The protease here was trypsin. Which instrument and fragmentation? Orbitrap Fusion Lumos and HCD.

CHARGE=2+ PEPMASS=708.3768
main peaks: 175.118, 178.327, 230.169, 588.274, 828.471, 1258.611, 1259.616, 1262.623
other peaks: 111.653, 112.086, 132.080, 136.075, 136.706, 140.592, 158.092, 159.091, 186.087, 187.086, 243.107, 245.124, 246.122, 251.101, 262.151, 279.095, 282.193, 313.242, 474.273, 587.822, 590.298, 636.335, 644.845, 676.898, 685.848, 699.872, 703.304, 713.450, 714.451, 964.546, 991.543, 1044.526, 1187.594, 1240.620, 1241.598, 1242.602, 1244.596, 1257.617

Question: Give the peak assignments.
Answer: 175.12 y1; 262.15 y2; 588.27 y4; 703.30 y5; 243.11 b3; 713.45 b5; 828.47 b6; 991.54 b7; 158.09 y1-NH3; 245.12 y2-NH3; 699.87 precursor-NH3++; 112.09 immonium R-NH3; 136.08 immonium Y; 230.17 tag ion

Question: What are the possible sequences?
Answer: GANLK(+229.16)DYYSR (very strong, 99%)

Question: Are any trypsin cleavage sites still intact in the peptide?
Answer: 1 missed: after K5.

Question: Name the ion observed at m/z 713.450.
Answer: m/z 713.450 is assigned as b5, that is, the first 5 residues (GANLK), charge 1+.

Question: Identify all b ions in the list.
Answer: b3, b5, b6 and b7.